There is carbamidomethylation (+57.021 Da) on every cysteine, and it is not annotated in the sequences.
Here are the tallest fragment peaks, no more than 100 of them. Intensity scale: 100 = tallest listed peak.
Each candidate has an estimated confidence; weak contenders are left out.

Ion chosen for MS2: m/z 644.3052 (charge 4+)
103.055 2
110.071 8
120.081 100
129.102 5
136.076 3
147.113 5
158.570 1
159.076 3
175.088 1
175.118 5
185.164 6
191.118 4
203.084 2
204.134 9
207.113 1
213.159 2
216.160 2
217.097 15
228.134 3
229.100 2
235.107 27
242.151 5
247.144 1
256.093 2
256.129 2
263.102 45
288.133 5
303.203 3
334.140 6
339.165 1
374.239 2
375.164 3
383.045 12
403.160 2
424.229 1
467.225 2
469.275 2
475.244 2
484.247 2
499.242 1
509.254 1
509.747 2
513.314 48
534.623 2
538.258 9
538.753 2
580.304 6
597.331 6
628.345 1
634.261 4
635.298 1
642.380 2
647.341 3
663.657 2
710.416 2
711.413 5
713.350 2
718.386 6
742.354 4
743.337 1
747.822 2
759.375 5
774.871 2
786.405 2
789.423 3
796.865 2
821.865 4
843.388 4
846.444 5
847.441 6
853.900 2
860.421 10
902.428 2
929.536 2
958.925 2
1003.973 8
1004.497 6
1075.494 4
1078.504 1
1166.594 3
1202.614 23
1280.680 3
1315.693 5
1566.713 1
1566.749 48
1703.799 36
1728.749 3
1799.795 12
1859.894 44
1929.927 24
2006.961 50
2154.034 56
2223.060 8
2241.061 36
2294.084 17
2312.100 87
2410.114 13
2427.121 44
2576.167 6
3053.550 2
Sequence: KGSMISVMSSEGNADTPVSKFMDR
Confidence: 35%
Also possible: none
Precursor neutral mass: 2573.192 Da
Interpreted peaks: F immonium (120.081), y1 (175.118), b3-NH3 (256.129), b15++ (747.822), y14-H2O++ (774.871), b20++ (1003.973), y14 (1566.713), b20 (2006.961), b21 (2154.034)

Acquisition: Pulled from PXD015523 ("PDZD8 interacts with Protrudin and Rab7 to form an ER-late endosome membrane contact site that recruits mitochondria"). Sample: Homo sapiens. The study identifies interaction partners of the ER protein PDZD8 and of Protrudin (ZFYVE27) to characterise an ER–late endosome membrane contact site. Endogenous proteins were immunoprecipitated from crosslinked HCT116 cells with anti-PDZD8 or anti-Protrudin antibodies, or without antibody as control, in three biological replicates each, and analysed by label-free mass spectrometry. Sample conditions: strain: HCT116; material: cells; treatment: DSP crosslinking; extract: immunoprecipitation, on-bead tryptic digest. Proteins were cut into peptides with trypsin. MS used: Q Exactive Plus. Charge deconvolution was applied to those fragments whose charge was readable.